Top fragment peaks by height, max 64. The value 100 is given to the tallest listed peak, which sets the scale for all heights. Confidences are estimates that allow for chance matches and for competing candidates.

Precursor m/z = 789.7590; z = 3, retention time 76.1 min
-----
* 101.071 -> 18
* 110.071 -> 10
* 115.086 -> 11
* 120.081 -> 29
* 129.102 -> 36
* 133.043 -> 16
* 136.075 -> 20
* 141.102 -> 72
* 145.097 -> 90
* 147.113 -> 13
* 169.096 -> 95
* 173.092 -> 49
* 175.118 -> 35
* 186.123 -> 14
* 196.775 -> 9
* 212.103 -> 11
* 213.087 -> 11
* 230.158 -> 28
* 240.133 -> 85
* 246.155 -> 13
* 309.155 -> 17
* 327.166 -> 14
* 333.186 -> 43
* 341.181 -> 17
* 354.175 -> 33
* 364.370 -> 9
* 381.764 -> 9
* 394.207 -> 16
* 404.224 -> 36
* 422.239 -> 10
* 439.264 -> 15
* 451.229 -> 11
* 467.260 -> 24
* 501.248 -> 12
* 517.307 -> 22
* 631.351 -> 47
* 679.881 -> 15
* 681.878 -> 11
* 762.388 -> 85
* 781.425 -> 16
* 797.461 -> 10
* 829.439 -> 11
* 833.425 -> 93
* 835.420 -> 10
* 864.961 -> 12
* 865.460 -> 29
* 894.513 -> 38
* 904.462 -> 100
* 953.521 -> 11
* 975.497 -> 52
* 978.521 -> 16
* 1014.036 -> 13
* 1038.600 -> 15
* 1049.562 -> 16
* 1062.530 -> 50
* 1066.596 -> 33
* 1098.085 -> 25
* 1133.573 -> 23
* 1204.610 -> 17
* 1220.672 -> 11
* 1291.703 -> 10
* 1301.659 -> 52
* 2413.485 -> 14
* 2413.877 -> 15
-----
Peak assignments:
175.118 → y1
246.155 → y2
333.186 → y3
404.224 → y4
517.307 → y5
631.351 → y6
762.388 → y7
833.425 → y8
904.462 → y9
975.497 → y10
1062.530 → y11
1133.573 → y12
1204.610 → y13
1301.659 → y14
829.439 → y17++
864.961 → y18++
978.521 → y20++
1014.036 → y21++
1049.562 → y22++
1098.085 → y23++
173.092 → b2
341.181 → b4
953.521 → b10
1066.596 → b11
394.207 → b5-H2O
145.097 → a2
1038.600 → a11
141.102 → int(AP-CO)
169.096 → int(AP)
240.133 → int(APA)
327.166 → int(PAAS)
354.175 → int(PAAN)
467.260 → int(PAANL)
Sequence: TAPAANLASRIPAASAAAMNLASAR
Confidence in the match: very high
Modifications: none; Elemental formula: C99H171N33O32S; Backbone bonds with an ion: 21 of 24; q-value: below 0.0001; Source protein: Serine/arginine repetitive matrix protein 2 (SRRM2, Q9UQ35); Species: Homo sapiens

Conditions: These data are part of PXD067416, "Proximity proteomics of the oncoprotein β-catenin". Derived from Homo sapiens. The sample: strain: HEK293T; material: cells, streptavidin pull-down of biotinylated proteins; treatment: biotin; dose: 500 µM biotin; time: 3 h biotin labelling; medium: DMEM with 10% fetal bovine serum. Peptides were generated by digestion with trypsin. The measurements used LTQ Orbitrap Velos as the mass spectrometer and HCD for fragmentation.